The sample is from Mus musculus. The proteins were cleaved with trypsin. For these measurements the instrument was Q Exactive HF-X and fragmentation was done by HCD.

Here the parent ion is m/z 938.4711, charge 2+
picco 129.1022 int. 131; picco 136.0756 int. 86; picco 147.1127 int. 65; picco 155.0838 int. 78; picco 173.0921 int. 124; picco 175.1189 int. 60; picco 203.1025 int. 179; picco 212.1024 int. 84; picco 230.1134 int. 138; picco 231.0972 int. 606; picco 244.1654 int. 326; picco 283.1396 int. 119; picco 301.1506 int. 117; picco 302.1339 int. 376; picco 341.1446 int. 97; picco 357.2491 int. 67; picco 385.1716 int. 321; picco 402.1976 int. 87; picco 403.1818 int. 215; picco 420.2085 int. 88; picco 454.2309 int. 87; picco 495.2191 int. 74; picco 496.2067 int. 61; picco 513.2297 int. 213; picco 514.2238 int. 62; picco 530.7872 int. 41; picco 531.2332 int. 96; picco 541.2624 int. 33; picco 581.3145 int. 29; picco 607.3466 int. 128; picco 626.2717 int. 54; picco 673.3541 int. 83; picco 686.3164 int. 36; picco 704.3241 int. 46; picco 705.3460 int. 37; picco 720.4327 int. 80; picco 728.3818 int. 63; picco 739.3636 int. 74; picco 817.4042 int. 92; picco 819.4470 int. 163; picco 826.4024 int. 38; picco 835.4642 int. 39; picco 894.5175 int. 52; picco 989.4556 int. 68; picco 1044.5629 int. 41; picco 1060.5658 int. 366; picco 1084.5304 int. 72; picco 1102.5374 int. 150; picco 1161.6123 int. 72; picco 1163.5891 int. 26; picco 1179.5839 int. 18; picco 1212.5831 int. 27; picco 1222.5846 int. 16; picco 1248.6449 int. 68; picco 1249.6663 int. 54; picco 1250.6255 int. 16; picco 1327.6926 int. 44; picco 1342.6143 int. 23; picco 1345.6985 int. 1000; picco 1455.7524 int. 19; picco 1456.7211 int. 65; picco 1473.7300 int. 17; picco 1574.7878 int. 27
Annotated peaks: 129.1022 [y(1)-18], 136.0756 [Imm-Y], 147.1127 [y(1)], 173.0921 [int AT], 203.1025 [a(2)], 212.1024 [int TQ-18], 230.1134 [int TQ], 231.0972 [b(2)], 244.1654 [y(2)], 283.1396 [int ATQ-18], 301.1506 [int ATQ], 302.1339 [b(3)], 341.1446 [int PQD], 357.2491 [y(3)], 385.1716 [b(4)-18], 403.1818 [b(4)], 454.2309 [int PQDI], 513.2297 [b(5)-18], 530.7872 [y(9)^2], 541.2624 [int PQDIS], 581.3145 [y(10)^2], 607.3466 [y(5)], 673.3541 [y(12)^2], 704.3241 [int PQDISY], 720.4327 [y(6)], 728.3818 [y(13)-18^2], 1060.5658 [y(9)], 1161.6123 [y(10)], 1248.6449 [y(11)], 1327.6926 [y(12)-18], 1345.6985 [y(12)], 1455.7524 [y(13)-18], 1456.7211 [y(13)-17]
Possible sequences: {"TEATQPSTPQDISYLPK": "firm"}
Modifications: none; Elemental formula: C82H130N20O30; Mass error: +0.8 ppm; Share of listed intensity explained: 76%; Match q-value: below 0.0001; Protein: Sal-like protein 4 (Sall4, Q8BX22); Taxon: Mus musculus; Observed mass: 1874.928 Da